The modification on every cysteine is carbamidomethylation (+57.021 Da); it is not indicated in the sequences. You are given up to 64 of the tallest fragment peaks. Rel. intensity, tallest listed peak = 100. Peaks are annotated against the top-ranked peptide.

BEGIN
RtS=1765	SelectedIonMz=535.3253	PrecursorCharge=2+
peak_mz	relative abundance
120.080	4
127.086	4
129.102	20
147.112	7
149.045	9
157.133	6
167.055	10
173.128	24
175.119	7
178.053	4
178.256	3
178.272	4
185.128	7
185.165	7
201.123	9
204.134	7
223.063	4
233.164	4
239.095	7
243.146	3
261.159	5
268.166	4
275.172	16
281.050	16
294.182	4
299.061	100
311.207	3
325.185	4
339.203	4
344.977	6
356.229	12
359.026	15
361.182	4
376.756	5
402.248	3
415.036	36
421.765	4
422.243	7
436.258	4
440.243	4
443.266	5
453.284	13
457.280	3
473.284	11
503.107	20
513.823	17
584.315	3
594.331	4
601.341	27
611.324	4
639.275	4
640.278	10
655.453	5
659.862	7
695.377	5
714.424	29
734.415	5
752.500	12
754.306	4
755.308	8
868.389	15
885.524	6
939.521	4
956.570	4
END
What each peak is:
175.12,y1 +R
402.25,y3 +QV
473.28,y4 +A
601.34,y5 +Q
714.42,y6 +L
885.52,y7 +K(+43.01)
443.27,y7(2+)
956.57,y8 +A
185.13,b2 +LA
356.23,b3 +K(+43.01)
584.32,y5-NH3
339.20,b3-NH3
157.13,a2
What it could be:
1. LAK(+43.01)LQAQVR [good]
Mods: carbamylation on K3; Elemental formula: C46H84N16O13; Calculated mass: 1068.6404 Da; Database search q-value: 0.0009

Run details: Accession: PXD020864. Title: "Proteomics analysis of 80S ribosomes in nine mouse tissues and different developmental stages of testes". Sample from Mus musculus. Conditions of this sample: material: kidney; time: adult; extract: 80S ribosome (monosome) proteins. Proteolytic enzyme: trypsin. Acquired on Orbitrap Fusion Lumos with HCD.